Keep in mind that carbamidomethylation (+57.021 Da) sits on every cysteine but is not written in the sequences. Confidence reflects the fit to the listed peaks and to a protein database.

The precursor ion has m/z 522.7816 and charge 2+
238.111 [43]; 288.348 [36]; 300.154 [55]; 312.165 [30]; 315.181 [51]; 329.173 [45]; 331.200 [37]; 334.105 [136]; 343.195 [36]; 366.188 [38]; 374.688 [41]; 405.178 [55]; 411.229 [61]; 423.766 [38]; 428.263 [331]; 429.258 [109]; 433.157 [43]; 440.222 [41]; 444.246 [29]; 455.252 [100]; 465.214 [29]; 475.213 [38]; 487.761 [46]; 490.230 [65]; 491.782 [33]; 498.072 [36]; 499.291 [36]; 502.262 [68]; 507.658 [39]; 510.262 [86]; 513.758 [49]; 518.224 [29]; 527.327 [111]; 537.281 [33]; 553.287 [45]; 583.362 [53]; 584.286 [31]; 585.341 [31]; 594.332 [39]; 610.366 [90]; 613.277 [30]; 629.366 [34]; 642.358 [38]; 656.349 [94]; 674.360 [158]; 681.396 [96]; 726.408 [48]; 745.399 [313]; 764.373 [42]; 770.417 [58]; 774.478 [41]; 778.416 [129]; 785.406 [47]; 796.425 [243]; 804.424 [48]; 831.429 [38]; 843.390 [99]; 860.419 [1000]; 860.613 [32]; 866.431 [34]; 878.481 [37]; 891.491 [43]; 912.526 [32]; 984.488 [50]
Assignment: AIDAM(+15.99)VPVGR, 0.99
Elemental formula: C44H77N13O14S; Backbone bonds with an ion: 5 of 9; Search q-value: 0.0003; Measured neutral mass: 1043.549 Da
What each peak is:
238.111 [43] (?); 288.348 [36] (?); 300.154 [55] (b_3); 312.165 [30] (?); 315.181 [51] (?); 329.173 [45] (y_6-NH3++); 331.200 [37] (?); 334.105 [136] (int(DAM(+15.99))); 343.195 [36] (?); 366.188 [38] (?); 374.688 [41] (?); 405.178 [55] (?); 411.229 [61] (y_4-NH3); 423.766 [38] (?); 428.263 [331] (y_4); 429.258 [109] (?); 433.157 [43] (?); 440.222 [41] (?); 444.246 [29] (?); 455.252 [100] (?); 465.214 [29] (?); 475.213 [38] (?); 487.761 [46] (?); 490.230 [65] (a_5); 491.782 [33] (?); 498.072 [36] (?); 499.291 [36] (?); 502.262 [68] (?); 507.658 [39] (?); 510.262 [86] (?); 513.758 [49] (?); 518.224 [29] (b_5); 527.327 [111] (y_5); 537.281 [33] (?); 553.287 [45] (?); 583.362 [53] (?); 584.286 [31] (?); 585.341 [31] (?); 594.332 [39] (?); 610.366 [90] (y_6-CH4SO); 613.277 [30] (?); 629.366 [34] (?); 642.358 [38] (?); 656.349 [94] (?); 674.360 [158] (y_6); 681.396 [96] (y_7-CH4SO); 726.408 [48] (?); 745.399 [313] (y_7); 764.373 [42] (?); 770.417 [58] (?); 774.478 [41] (?); 778.416 [129] (?); 785.406 [47] (?); 796.425 [243] (y_8-CH4SO); 804.424 [48] (?); 831.429 [38] (?); 843.390 [99] (y_8-NH3); 860.419 [1000] (y_8); 860.613 [32] (?); 866.431 [34] (?); 878.481 [37] (?); 891.491 [43] (?); 912.526 [32] (?); 984.488 [50] (?)

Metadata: Digestion of the proteins employed trypsin. The instrument used was timsTOF Pro.